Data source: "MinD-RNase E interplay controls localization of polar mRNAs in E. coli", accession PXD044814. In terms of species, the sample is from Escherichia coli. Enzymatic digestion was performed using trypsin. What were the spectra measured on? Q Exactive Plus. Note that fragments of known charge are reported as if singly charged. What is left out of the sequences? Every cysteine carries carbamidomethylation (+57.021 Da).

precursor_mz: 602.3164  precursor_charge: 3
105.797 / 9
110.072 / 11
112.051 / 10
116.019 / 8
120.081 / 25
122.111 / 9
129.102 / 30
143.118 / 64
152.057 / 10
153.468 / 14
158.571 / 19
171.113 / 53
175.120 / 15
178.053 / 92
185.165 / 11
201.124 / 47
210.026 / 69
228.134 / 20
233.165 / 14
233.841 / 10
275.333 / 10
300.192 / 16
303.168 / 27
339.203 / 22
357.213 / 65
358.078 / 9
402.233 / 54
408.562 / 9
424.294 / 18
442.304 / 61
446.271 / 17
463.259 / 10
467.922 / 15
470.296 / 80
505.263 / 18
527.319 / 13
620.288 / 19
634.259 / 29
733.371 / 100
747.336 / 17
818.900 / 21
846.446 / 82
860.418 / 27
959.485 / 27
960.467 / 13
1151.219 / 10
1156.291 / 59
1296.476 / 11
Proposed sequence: MAKEGETLVLLDGTEAK
Conf.: 0.90
Precursor error: -0.8 ppm; Bond coverage: 6 of 16; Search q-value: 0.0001; Organism: Escherichia coli; Order not shown by the fragments: M1-T7, G13-K17
Marked peaks: 505.263 [y5], 620.288 [y6 +D], 733.371 [y7 +L], 846.446 [y8 +L], 747.336 [b7], 860.418 [b8 +L], 959.485 [b9 +V], 129.102 [y1-H2O], 201.124 [y2-NH3]